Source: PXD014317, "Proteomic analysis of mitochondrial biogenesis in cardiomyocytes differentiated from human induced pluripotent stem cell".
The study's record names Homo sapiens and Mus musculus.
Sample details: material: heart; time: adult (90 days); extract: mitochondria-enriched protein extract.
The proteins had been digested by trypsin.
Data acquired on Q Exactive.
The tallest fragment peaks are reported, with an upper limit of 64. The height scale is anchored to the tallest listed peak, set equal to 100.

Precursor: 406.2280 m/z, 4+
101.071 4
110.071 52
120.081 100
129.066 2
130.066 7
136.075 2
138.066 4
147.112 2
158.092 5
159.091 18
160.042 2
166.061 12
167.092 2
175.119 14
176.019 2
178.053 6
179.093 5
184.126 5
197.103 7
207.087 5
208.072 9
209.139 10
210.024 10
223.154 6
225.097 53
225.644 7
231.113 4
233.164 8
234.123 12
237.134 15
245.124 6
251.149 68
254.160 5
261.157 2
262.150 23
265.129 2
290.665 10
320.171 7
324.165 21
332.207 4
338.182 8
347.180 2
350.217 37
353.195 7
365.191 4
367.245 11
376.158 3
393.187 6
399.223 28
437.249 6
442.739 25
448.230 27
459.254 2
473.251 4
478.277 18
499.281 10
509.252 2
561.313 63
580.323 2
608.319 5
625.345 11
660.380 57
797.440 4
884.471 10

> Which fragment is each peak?
m/z 101.07: Imm-Q
m/z 110.07: Imm-H
m/z 120.08: Imm-F
m/z 158.09: y1-17
m/z 159.09: Imm-W
m/z 175.12: y1
m/z 197.10: internal-SH-28
m/z 207.09: internal-SH-18
m/z 209.14: internal-HV-28
m/z 223.15: a2
m/z 225.10: internal-SH
m/z 233.16: internal-FL-28
m/z 237.13: internal-HV
m/z 245.12: y2-17
m/z 251.15: b2
m/z 261.16: internal-FL
m/z 262.15: y2
m/z 320.17: internal-LSH-18
m/z 324.17: internal-SHV
m/z 332.21: b3-18
m/z 338.18: internal-LSH
m/z 350.22: b3
m/z 365.19: internal-HVQ
m/z 399.22: y6^2
m/z 437.25: internal-LSHV
m/z 442.74: y7^2
m/z 448.23: y3
m/z 473.25: b8-17^2
m/z 478.28: b4
m/z 499.28: y8^2
m/z 561.31: y4
m/z 608.32: b5-17
m/z 625.35: b5
m/z 660.38: y5
m/z 797.44: y6
m/z 884.47: y7

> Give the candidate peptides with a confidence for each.
LHVQFLSHVLWSR (confidence 99%)

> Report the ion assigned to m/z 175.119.
The peak at m/z 175.119 is the ion y1, which here means the last residue (R), charge 1+.

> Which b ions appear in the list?
b2, b3, b4 and b5.